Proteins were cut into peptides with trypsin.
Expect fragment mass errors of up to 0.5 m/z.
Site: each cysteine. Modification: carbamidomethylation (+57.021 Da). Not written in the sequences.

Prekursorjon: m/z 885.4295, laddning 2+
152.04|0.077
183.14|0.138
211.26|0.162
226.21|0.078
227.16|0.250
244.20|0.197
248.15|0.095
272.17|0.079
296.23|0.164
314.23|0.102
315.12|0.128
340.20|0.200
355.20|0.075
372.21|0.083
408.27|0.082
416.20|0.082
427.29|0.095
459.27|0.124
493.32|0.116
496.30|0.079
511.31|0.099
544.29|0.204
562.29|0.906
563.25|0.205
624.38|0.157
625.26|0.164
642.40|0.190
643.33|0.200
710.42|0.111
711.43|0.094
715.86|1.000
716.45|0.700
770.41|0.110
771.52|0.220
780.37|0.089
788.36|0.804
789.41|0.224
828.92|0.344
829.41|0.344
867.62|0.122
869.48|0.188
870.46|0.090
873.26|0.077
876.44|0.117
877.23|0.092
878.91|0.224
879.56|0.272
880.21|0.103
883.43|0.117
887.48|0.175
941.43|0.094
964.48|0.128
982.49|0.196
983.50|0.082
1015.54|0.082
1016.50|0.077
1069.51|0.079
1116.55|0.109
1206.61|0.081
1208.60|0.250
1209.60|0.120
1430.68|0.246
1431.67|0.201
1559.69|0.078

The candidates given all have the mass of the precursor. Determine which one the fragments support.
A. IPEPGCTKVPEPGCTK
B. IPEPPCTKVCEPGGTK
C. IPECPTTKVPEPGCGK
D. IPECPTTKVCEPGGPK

Answer: A
Matching the b and y ions to the spectrum gives 17 for A, 10 for B, 8 for C and 8 for D.

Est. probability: 0.99
Peak assignments:
248.15 y2
408.27 y3
562.29 y5
788.36 y7
887.48 y8
1015.54 y9
1116.55 y10
1430.68 y13
715.86 y13^2
1559.69 y14
780.37 y14^2
828.92 y15^2
211.26 b2
340.20 b3
883.43 b8
982.49 b9
1208.60 b11
544.29 y5-H2O
770.41 y7-H2O
869.48 y8-H2O
964.48 b9-H2O
183.14 a2
876.44 prec-H2O^2
563.25 y5 M+1
789.41 y7 M+1
870.46 y8-H2O M+1
983.50 b9 M+1
1209.60 b11 M+1
1431.67 y13 M+1